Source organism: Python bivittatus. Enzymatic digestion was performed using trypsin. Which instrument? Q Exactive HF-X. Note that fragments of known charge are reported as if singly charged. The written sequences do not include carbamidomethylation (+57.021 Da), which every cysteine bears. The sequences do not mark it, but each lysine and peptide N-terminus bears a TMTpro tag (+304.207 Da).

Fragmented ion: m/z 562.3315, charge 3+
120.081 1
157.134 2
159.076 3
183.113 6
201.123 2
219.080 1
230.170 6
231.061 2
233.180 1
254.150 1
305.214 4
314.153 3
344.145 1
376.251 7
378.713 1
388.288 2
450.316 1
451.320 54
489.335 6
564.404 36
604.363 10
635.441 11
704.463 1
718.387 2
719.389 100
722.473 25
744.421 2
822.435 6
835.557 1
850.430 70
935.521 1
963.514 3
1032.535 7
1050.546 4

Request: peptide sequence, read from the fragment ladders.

Precursor (3+) at m/z 562.3315: neutral mass 1683.973 Da.

Reading the y ions from the C-terminus, with water plus a proton (19.018) as the start:
y1 451.320: +432.302 = K(+304.21)
y2 564.404: +113.084 = L/I
y3 635.441: +71.037 = A
y4 722.473: +87.032 = S
y5 835.557: +113.084 = L/I
Last y ion to whole peptide (MH+): 849.42 = a stretch that the mass alone does not identify

We read the b series from the N-terminus, starting from a proton (1.007):
b1 376.251: +375.244 = A with the terminal +304.21
b2 489.335: +113.084 = L/I
b3 604.363: +115.028 = D
b4 719.389: +115.026 = D
b5 850.430: +131.041 = M
b6 963.514: +113.084 = L/I
b7 1050.546: +87.032 = S
From the last b ion to the whole peptide (MH+ - H2O): 616.42 = a stretch that the mass alone does not identify

The peptide ALDDMISALK is the match, with a theoretical mass of 1683.973 Da. The ladders do not distinguish L from I.

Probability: 99%
Ions assigned:
719.389	b4
850.430	b5
451.320	y1
564.404	y2
722.473	y4
635.441	y3
604.363	b3
376.251	b1
1032.535	b7-H2O
489.335	b2
822.435	a5
183.113	internal IS-H2O
305.214	whole tag
1050.546	b7
159.076	internal SA
963.514	b6
201.123	internal IS
231.061	internal DD
704.463	y4-H2O
835.557	y5
344.145	internal LDD
935.521	a6